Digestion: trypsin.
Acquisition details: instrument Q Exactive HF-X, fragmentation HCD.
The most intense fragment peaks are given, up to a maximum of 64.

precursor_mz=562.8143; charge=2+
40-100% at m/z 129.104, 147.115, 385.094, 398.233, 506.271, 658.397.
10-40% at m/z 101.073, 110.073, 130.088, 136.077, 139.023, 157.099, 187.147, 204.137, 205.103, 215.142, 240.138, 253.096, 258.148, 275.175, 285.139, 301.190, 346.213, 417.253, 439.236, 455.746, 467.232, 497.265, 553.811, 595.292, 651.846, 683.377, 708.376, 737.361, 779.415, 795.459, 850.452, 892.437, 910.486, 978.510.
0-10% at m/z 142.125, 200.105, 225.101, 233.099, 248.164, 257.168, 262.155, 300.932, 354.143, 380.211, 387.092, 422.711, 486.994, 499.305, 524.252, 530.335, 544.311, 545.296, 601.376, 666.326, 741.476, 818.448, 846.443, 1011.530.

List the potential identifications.
ITDHGAIAAQK, high, 99%

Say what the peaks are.
101.073 = immonium Q | 110.073 = immonium H | 129.104 = y(1)-H2O | 130.088 = y(1)-NH3 | 147.115 = y(1) | 187.147 = a(2) | 200.105 = AQ internal | 215.142 = b(2) | 225.101 = DH-CO internal | 253.096 = DH internal | 258.148 = y(2)-NH3 | 275.175 = y(2) | 301.190 = y(6)²⁺ | 346.213 = y(3) | 354.143 = TDH internal | 398.233 = y(8)²⁺ | 417.253 = y(4) | 439.236 = a(4) | 455.746 = y(9)²⁺ | 467.232 = b(4) | 497.265 = y(10)-H2O²⁺ | 506.271 = y(10)²⁺ | 524.252 = b(5) | 530.335 = y(5) | 553.811 = precursor-H2O²⁺ | 595.292 = b(6) | 601.376 = y(6) | 658.397 = y(7) | 708.376 = b(7) | 779.415 = b(8) | 795.459 = y(8) | 850.452 = b(9) | 910.486 = y(9) | 978.510 = b(10) | 1011.530 = y(10)

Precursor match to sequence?
Error +13.7 ppm vs. calculated m/z 562.8066.